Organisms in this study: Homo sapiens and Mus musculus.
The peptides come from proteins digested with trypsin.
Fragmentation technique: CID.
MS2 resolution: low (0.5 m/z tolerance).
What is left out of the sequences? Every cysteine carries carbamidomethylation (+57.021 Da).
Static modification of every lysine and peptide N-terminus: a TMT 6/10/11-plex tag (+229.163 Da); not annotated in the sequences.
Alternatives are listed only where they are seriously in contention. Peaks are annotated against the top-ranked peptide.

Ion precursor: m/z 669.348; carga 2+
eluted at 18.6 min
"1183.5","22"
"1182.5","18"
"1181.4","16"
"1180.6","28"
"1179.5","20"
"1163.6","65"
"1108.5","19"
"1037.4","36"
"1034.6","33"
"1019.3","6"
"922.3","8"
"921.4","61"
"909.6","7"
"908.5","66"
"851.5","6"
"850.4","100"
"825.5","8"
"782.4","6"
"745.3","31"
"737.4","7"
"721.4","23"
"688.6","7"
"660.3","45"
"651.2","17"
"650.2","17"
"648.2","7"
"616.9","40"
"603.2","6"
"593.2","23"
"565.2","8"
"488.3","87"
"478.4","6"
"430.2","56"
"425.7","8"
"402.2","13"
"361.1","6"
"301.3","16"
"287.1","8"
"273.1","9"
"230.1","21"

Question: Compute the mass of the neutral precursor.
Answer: 1336.681 Da, i.e. (m/z − 1.00728) × 2.

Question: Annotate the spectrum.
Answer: 488.3: y4, 745.3: y7, 908.5: y8, 1037.4: y9, 301.3: b1, 430.2: b2, 593.2: b3, 650.2: b4, 721.4: b5, 850.4: b6, 921.4: b7, 1034.6: b8, 1163.6: b9, 287.1: y2-NH3, 1019.3: y9-H2O, 273.1: a1, 402.2: a2, 565.2: a3, 660.3: precursor-H2O++, 851.5: b6 13C, 909.6: y8 13C, 922.3: b7 13C

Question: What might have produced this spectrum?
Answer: {"AEYGAEALER": "99%"}

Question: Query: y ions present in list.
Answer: y4, y7, y8 and y9.